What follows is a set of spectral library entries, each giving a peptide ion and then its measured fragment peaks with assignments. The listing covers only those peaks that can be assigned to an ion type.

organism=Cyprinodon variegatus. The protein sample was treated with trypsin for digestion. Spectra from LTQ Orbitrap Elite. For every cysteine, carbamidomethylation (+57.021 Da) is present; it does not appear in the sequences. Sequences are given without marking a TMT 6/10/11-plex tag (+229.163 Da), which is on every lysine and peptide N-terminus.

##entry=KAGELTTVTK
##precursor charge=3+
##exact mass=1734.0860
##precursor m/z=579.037
#ProductMz	Abundance	ion
230.170	83	tag ion
358.246	5	b3++
376.275	27	y1+
477.324	50	y2+
559.432	3	a1+
576.392	22	y3+
587.427	12	b1+
677.440	22	y4+
715.483	3	b3+
778.487	19	y5+
816.535	71	a4+
844.529	100	b4+
891.564	7	y6+
929.611	28	a5+
957.608	44	b5+
1030.665	11	a6+
1040.648	15	b6-H2O+
1058.655	43	b6+
1141.698	30	b7-H2O+
1148.662	3	y9+
1159.702	32	b7+
1735.100	61	precursor+
Confidence: confident, 99%

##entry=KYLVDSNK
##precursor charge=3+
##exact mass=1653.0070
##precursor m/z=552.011
#ProductMz	Abundance	ion
136.076	7	immonium Y
230.170	100	tag ion
376.276	24	y1+
490.317	6	y2+
559.433	17	a1+
573.851	3	b6-H2O++
577.350	25	y3+
587.429	22	b1+
692.378	19	y4+
722.496	35	a2+
750.493	26	b2+
791.446	11	y5+
835.581	29	a3+
863.573	32	b3+
904.529	8	y6+
962.650	5	b4+
1067.594	9	y7+
1077.665	39	b5+
Confidence: confident, 99%

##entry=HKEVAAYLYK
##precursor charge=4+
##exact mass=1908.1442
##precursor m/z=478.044
#ProductMz	Abundance	ion
110.071	12	immonium H
136.076	62	immonium Y
230.170	59	tag ion
376.276	44	y1+
427.267	24	b3++
539.338	47	y2+
629.372	11	b7++
652.420	9	y3+
835.524	6	b3-H2O+
1023.633	100	b5+
1066.675	24	a6+
1094.672	67	b6+
Confidence: confident, 99%

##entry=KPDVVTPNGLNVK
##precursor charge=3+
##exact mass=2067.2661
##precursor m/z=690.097
#ProductMz	Abundance	ion
171.113	1	internal GL
184.108	1	internal PN-CO
199.108	1	internal TP
212.103	4	internal PN
213.087	1	internal PD
230.170	30	tag ion
269.124	5	internal PNG
312.154	2	internal PDV
376.276	17	y1+
382.209	1	internal PNGL
411.225	1	internal PDVV
475.344	6	y2+
496.251	1	internal PNGLN
559.433	4	a1+
572.360	1	y3-NH3+
587.428	17	b1+
589.387	15	y3+
683.908	1	b9++
702.469	3	y4+
759.492	9	y5+
799.507	100	b3+
870.580	5	a4+
873.536	5	y6+
898.575	27	b4+
953.563	2	y7-NH3+
969.649	15	a5+
970.589	12	y7+
997.643	27	b5+
1070.697	4	a6+
1071.630	2	y8+
1098.687	13	b6+
1309.788	2	b8+
Confidence: confident, 99%